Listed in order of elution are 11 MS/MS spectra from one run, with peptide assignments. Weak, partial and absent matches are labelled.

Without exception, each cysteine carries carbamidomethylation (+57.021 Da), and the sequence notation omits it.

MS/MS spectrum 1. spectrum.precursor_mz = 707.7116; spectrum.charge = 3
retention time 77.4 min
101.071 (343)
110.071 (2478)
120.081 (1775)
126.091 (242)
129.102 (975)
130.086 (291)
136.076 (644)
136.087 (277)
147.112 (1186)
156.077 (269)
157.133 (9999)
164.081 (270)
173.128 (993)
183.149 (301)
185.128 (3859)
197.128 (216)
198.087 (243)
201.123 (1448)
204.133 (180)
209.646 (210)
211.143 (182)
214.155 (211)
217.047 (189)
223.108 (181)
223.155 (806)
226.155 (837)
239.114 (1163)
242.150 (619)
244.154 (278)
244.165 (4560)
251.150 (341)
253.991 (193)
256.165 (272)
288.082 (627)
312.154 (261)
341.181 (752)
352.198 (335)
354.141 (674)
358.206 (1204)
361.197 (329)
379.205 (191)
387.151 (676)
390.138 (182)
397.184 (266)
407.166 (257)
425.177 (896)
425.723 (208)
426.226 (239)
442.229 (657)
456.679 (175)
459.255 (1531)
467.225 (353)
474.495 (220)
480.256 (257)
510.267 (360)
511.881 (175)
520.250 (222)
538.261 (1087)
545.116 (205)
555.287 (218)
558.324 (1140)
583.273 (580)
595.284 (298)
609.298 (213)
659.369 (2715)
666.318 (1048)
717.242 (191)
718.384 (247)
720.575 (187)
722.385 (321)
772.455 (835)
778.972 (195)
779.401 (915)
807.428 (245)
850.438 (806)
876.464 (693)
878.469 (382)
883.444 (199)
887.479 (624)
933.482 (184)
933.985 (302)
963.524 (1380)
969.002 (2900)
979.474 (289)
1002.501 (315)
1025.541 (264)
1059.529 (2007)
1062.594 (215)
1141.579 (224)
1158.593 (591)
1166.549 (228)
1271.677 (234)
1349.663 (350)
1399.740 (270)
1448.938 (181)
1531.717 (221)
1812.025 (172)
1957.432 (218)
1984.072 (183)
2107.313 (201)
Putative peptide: ALAN[Deamidated]THIQIVGDDLTVTNPK (55%)
Peak annotations:
101.071	immonium Q
110.071	immonium H
129.102	y_1-18
130.086	y_1-17
147.112	y_1
157.133	a_2
173.128	int(TV-28)
185.128	b_2
201.123	int(TV)
214.155	int(IQ-28)
223.155	int(HI-28)
226.155	y_2-18
239.114	int(TH)
242.150	int(IQ)
244.165	y_2
251.150	int(HI)
256.165	b_3
288.082	int(GDD)
341.181	y_3-17
352.198	int(THI)
354.141	int(N[Deamidated]TH)
358.206	y_3
379.205	int(HIQ)
387.151	int(VGDD)
425.177	int(AN[Deamidated]TH)
425.723	b_8(2+)
442.229	y_4-17
459.255	y_4
467.225	int(N[Deamidated]THI)
480.256	int(THIQ)
558.324	y_5
609.298	b_6
659.369	y_6
722.385	b_7
772.455	y_7
850.438	b_8
887.479	y_8
933.482	y_17(2+)
933.985	y_17(2+) M+1
963.524	b_9
969.002	y_18(2+)
1002.501	y_9
1025.541	y_19(2+)
1059.529	y_10
1062.594	b_10
1141.579	y_11-17
1158.593	y_11
1271.677	y_12
1349.663	b_13
1399.740	y_13

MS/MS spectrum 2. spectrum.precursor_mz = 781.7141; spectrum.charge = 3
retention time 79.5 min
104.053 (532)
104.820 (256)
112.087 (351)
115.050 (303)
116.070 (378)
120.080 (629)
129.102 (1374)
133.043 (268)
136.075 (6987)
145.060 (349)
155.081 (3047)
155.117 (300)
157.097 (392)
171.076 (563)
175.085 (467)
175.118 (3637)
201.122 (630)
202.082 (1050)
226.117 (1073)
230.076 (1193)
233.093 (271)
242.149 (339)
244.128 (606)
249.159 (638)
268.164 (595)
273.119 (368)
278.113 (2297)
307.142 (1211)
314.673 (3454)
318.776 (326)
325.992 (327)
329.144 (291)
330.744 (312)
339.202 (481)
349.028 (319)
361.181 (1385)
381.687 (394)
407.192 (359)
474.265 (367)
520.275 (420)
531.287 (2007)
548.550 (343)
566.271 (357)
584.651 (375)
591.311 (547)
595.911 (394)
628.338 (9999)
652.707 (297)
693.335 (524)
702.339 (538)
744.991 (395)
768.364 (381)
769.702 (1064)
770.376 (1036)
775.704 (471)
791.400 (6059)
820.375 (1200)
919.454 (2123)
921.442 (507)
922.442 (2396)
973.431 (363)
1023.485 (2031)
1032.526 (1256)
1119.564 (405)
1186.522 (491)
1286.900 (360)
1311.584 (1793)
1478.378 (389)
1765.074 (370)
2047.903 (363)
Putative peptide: KDLYANN[Deamidated]VLSGGSTMYPGIADR (55%); else KDLYAN[Deamidated]NVLSGGSTMYPGIADR (40%)
The fragments leave the site open.
Peak annotations under the best match:
104.053	immonium M
112.087	immonium R-17
115.050	int(GG)
136.075	immonium Y
145.060	int(SG)
155.081	int(PG)
175.118	y_1
201.122	int(LS)
202.082	int(SGG)
226.117	b_2-18
230.076	int(NN[Deamidated])
233.093	int(TM)
242.149	int(GIA)
244.128	b_2
268.164	int(PGI)
273.119	y_2-17
314.673	y_6(2+)
329.144	int(NN[Deamidated]V)
339.202	b_3-18
361.181	y_3
474.265	y_4
520.275	b_4
531.287	y_5
591.311	b_5
628.338	y_6
702.339	b_14-18(2+)
775.704	precursor-18(3+)
791.400	y_7
820.375	b_7
919.454	b_8
922.442	y_8
1023.485	y_9
1032.526	b_9
1119.564	b_10
1311.584	y_13

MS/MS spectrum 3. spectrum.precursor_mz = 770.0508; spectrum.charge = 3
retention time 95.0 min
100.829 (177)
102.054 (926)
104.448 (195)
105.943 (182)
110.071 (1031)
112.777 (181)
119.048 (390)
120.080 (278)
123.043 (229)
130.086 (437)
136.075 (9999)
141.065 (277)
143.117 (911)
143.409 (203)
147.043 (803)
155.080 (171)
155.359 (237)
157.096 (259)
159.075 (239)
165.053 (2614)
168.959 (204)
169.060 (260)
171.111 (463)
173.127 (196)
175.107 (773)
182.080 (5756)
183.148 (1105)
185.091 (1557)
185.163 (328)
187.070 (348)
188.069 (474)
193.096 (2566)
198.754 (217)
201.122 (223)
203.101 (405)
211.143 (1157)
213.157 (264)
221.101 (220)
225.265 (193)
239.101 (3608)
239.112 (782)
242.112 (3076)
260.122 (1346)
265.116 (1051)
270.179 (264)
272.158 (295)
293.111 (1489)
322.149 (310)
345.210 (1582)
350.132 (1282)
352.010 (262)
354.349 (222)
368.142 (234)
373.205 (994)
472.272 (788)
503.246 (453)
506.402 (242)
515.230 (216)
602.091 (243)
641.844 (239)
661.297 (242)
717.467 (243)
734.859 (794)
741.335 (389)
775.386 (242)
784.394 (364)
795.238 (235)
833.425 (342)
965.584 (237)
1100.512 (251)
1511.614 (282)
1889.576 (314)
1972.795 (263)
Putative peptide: TTGIVLDTGDGVTHTVPIYEGY (90%)
Peak annotations:
102.054	immonium E
110.071	immonium H
136.075	immonium Y
141.065	int(TG-18)
143.117	int(GI-28)
157.096	int(GV)
159.075	int(TG)
169.060	int(EG-18)
171.111	int(GI)
173.127	int(VT-28)
175.107	a_2
182.080	y_1
183.148	int(PI-28)
185.091	b_2-18
185.163	int(IV-28)
187.070	int(EG)
201.122	int(VT)
203.101	b_2
211.143	int(PI)
213.157	int(IV)
221.101	int(TH-18)
239.101	y_2
239.112	int(TH)
242.112	b_3-18
260.122	b_3
265.116	int(YE-28)
270.179	int(GIV)
272.158	int(TGI)
293.111	int(YE)
345.210	a_4
350.132	y_3-18
368.142	y_3
373.205	b_4
472.272	b_5
503.246	int(PIYE)
734.859	b_15(2+)
741.335	y_6
775.386	b_16-18(2+)
784.394	b_16(2+)

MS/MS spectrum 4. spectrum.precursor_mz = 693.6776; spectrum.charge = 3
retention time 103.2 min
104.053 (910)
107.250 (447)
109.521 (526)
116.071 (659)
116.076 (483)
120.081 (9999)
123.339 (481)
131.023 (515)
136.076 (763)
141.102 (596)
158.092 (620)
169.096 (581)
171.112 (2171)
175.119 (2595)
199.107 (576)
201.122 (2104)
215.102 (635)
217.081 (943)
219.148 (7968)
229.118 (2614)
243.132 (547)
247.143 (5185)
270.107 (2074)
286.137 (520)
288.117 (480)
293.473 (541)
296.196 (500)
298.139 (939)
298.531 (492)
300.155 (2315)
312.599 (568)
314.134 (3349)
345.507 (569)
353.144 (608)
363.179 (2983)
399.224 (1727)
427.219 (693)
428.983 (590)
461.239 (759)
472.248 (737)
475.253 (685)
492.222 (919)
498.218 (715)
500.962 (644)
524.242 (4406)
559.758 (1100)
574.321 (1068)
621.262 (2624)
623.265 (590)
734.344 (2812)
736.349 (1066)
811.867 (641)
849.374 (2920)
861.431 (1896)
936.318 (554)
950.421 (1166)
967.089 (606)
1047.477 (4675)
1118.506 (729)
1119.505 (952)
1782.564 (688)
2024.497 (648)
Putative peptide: FVVDLADTVAPTDIEEGMR selected as M+1 (99%)
Peak annotations:
104.053	immonium M
120.081	immonium F
141.102	int(AP-28)
158.092	y_1-17
169.096	int(AP)
171.112	int(VA)
175.119	y_1
199.107	int(PT)
201.122	int(TV)
215.102	int(VD)
217.081	int(DT)
219.148	a_2
229.118	int(DL)
243.132	int(IE)
247.143	b_2
270.107	int(ADT-18)
288.117	int(ADT)
300.155	int(DLA)
314.134	int(PTD)
363.179	y_3
399.224	int(VDLA)
427.219	int(PTDI)
461.239	b_4
492.222	y_4
524.242	y_9(2+)
559.758	y_10(2+)
574.321	b_5
621.262	y_5
734.344	y_6
849.374	y_7
861.431	b_8
950.421	y_8
1047.477	y_9
1118.506	y_10
1119.505	y_10 M+1

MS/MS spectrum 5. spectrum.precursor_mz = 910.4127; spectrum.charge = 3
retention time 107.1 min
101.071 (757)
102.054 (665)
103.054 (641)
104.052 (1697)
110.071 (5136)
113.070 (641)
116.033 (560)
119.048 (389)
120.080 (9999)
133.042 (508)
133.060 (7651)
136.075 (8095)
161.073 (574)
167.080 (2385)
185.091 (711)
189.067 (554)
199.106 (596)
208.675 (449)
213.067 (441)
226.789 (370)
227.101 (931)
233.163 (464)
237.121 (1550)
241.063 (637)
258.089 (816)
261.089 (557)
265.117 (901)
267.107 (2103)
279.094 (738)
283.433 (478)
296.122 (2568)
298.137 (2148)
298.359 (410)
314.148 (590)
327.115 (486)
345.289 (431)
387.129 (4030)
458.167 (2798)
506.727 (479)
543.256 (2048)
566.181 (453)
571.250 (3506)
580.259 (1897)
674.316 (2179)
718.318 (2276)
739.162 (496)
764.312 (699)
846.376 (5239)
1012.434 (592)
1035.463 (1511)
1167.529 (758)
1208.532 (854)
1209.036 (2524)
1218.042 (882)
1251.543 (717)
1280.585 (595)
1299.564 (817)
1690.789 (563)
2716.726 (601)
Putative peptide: CPEALFQPSFLGMESTGIHETTYN (90%)
Peak annotations:
101.071	immonium Q
102.054	immonium E
104.052	immonium M
110.071	immonium H
116.033	y_1-17
120.080	immonium F
133.042	a_1
133.060	y_1
136.075	immonium Y
161.073	int(GM-28)
167.080	int(PS-18)
185.091	int(PS)
189.067	int(GM)
199.106	int(PE-28)
227.101	int(PE)
237.121	int(TY-28)
258.089	b_2
261.089	int(ME)
265.117	int(TY)
267.107	int(HE)
279.094	y_2-17
296.122	y_2
298.137	int(PEA)
387.129	b_3
458.167	b_4
543.256	a_5
571.250	b_5
718.318	b_6
764.312	y_6
846.376	b_7
1035.463	y_9
1208.532	b_22-18(2+)
1209.036	b_22-17(2+)
1251.543	y_11

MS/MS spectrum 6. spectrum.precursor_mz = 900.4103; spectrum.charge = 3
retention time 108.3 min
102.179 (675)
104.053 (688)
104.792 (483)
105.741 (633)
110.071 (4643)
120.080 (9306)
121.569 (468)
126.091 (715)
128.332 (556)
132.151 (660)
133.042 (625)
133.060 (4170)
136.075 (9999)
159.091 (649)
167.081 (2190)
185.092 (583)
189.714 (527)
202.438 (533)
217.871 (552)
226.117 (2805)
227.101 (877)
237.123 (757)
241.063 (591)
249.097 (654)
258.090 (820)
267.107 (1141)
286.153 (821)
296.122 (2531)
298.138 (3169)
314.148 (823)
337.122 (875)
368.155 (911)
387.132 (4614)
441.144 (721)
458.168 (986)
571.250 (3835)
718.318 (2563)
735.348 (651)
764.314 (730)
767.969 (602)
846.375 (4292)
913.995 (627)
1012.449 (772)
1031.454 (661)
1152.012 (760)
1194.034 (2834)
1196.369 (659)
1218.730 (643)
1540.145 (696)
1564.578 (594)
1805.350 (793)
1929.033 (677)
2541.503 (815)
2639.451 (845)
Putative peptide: CPEALFQPSFLGMESAGIHETTYN (90%)
Peak annotations:
104.053	immonium M
110.071	immonium H
120.080	immonium F
133.042	a_1
133.060	y_1
136.075	immonium Y
167.081	int(PS-18)
185.092	int(PS)
226.117	int(QP)
227.101	int(PE)
249.097	int(HE-18)
258.090	b_2
267.107	int(HE)
296.122	y_2
298.138	int(PEA)
368.155	int(HET)
387.132	b_3
458.168	b_4
571.250	b_5
718.318	b_6
764.314	y_6
846.375	b_7
1012.449	b_9-18
1152.012	b_21(2+)
1194.034	b_22-17(2+)

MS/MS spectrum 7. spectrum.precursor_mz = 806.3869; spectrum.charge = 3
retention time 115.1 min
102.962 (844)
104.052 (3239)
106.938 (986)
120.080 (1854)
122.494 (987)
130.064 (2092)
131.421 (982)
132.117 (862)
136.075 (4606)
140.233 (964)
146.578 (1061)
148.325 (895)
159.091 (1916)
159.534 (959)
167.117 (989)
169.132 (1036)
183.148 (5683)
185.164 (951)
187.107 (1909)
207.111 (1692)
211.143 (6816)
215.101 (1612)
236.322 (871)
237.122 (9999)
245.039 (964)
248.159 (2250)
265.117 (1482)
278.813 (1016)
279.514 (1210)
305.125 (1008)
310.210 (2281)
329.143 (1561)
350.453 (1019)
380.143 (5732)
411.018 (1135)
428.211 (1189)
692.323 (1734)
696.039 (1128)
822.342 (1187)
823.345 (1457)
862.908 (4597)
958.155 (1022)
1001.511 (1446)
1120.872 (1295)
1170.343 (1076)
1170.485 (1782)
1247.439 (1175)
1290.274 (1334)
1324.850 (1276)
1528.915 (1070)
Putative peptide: TYDVNVPLVLMNSFNTDEDTK selected as M+2 (90%)
Peak annotations:
104.052	immonium M
120.080	immonium F
136.075	immonium Y
237.122	a_2
248.159	y_2
265.117	b_2
310.210	int(VPL)
329.143	int(DVN)
380.143	b_3
428.211	int(DVNV)
692.323	b_6
822.342	y_7
823.345	y_7 M+1
1170.485	y_10

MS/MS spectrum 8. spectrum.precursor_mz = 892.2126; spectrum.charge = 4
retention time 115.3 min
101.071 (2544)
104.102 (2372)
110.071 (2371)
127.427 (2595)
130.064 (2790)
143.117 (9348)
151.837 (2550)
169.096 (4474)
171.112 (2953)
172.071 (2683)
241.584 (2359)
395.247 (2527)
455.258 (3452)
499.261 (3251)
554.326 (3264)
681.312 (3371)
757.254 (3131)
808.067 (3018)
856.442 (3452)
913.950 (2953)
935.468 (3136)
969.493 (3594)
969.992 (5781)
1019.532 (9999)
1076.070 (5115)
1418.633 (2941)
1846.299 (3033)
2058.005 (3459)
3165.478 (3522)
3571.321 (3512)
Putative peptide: AVGNIVTGTDEQTQLVLDCGVLQQMPALLSHQK selected as M+2 (55%)
Peak annotations:
101.071	immonium Q
110.071	immonium H
143.117	a_2
171.112	b_2
455.258	b_5
499.261	y_4
554.326	b_6
969.493	y_17(2+)
969.992	y_17(2+) M+1

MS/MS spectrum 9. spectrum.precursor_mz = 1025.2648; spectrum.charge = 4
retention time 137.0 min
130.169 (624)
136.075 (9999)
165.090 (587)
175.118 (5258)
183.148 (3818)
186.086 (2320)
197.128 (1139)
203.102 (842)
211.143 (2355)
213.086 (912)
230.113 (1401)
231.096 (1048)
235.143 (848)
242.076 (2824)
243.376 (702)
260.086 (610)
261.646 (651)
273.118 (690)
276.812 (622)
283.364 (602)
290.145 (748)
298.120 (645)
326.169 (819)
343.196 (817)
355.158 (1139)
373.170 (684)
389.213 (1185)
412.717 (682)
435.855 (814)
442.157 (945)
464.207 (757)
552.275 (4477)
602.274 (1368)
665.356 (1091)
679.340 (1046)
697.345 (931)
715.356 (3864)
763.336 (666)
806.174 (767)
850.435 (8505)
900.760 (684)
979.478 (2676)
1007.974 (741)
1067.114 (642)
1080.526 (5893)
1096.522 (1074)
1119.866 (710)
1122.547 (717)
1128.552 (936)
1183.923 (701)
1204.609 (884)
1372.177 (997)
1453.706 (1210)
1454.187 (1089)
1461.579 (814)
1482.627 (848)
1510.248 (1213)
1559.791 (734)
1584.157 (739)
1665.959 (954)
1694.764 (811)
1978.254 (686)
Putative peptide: N[Deamidated]GSITQIPILSMPNDDITHPIPDLTGYITEGQIYVDR (90%)
Peak annotations:
136.075	immonium Y
175.118	y_1
183.148	int(IP-28)
186.086	int(GQ)
203.102	int(TE-28)
211.143	int(IP)
213.086	int(PD)
230.113	int(TQ)
231.096	int(TE)
242.076	b_3-18
260.086	b_3
273.118	y_2-17
290.145	y_2
326.169	int(IPD)
343.196	int(ITQ)
355.158	b_4-18
373.170	b_4
389.213	y_3
442.157	int(PNDD)
552.275	y_4
602.274	b_6
665.356	y_5
697.345	b_7-18
715.356	b_7
850.435	y_7
979.478	y_8
1080.526	y_9
1128.552	y_30(3+)

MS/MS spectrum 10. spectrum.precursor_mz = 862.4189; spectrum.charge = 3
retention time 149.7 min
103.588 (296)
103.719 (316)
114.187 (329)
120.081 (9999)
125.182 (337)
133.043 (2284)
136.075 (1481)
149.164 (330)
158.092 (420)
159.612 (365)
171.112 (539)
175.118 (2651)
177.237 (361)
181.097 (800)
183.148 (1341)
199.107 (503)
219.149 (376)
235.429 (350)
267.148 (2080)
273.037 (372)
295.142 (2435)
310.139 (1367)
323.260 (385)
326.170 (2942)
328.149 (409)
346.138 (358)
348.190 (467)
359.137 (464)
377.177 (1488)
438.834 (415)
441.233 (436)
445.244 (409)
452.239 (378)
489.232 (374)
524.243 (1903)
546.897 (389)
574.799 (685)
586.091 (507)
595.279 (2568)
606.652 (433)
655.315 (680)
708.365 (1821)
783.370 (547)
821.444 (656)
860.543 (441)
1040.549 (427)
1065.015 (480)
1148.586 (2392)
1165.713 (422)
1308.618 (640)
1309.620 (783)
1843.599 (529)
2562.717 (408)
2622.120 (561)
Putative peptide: FFYPLDFTFVCPTEIIAFSDR (99%)
Peak annotations:
120.081	immonium F
133.043	immonium C(cam)
136.075	immonium Y
158.092	y_1-17
171.112	int(PT-28)
175.118	y_1
181.097	int(PT-18)
199.107	int(PT)
267.148	a_2
295.142	b_2
310.139	int(PTE-18)
326.170	int(PLD)
328.149	int(PTE)
348.190	int(TFV)
359.137	int(CPT)
377.177	y_3
441.233	int(PTEI)
489.232	int(YPLD)
524.243	y_4
574.799	y_10(2+)
595.279	y_5
708.365	y_6
783.370	b_6
821.444	y_7
1148.586	y_10
1308.618	y_11
1309.620	y_11 M+1

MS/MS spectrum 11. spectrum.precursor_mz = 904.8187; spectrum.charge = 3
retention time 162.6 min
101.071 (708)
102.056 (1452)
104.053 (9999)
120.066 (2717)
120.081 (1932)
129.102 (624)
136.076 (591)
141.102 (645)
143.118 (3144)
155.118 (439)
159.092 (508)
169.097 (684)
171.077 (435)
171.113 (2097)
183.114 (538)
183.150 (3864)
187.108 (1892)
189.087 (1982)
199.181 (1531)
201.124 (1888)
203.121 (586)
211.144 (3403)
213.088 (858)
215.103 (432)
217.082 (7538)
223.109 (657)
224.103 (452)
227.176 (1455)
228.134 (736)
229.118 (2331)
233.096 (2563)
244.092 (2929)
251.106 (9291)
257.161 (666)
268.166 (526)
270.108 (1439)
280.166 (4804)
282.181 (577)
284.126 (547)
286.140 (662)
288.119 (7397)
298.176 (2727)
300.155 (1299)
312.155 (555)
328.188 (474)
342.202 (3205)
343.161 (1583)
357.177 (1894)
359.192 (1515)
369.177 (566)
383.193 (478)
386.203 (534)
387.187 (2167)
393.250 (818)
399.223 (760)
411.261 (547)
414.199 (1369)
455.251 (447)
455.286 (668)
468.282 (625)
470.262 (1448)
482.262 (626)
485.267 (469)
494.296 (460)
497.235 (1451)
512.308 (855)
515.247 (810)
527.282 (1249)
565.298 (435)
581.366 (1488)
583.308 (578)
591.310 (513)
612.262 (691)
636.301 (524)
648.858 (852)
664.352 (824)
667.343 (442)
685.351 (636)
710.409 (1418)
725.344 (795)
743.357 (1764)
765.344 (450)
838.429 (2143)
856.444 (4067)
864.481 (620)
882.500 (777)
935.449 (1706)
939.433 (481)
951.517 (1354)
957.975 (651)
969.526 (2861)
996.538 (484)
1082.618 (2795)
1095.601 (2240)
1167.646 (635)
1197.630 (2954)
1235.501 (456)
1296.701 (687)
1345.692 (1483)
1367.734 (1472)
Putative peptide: SEAVQDLLLLDVAPLSLGIETAGGVMT (99%)
Peak annotations:
101.071	immonium Q
102.056	y_1-18
104.053	immonium M
120.066	y_1
141.102	int(AP-28)
143.118	int(AV-28)
169.097	int(AP)
171.113	int(AV)
183.114	int(LS-18)
183.150	int(PL-28)
187.108	int(DV-28)
189.087	a_2
199.181	int(LL-28)
201.124	int(LS)
211.144	int(PL)
215.103	int(DV)
217.082	b_2
227.176	int(LL)
228.134	int(VQ)
229.118	int(DL)
233.096	y_2-18
244.092	int(QD)
251.106	y_2
268.166	int(VAP)
270.108	b_3-18
280.166	int(PLS-18)
282.181	int(APL)
286.140	int(DVA)
288.119	b_3
298.176	int(PLS)
300.155	int(EAV)
328.188	int(LDV)
342.202	int(DLL)
343.161	int(VQD)
357.177	int(QDL)
359.192	a_4
369.177	b_4-18
383.193	int(DVAP)
387.187	b_4
399.223	int(LDVA)
411.261	int(PLSL)
414.199	int(AVQD)
455.286	int(DLLL)
468.282	int(PLSLG)
470.262	int(QDLL)
497.235	b_5-18
515.247	b_5
581.366	int(PLSLGI)
612.262	b_6-18
636.301	y_7
725.344	b_7-18
743.357	b_7
765.344	y_8
838.429	b_8-18
856.444	b_8
935.449	y_10
951.517	b_9-18
969.526	b_9
1082.618	b_10
1197.630	b_11
1296.701	b_12
1345.692	y_14
1367.734	b_13

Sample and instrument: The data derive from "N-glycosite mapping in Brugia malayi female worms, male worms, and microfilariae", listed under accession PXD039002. This sample is of Brugia malayi origin. Sample conditions: material: whole worms; time: adult female; treatment: PNGase F deglycosylation in 18O water; extract: total tryptic peptides (no enrichment). Enzymatic digestion was performed using trypsin. Recorded with HCD fragmentation (instrument: Q Exactive).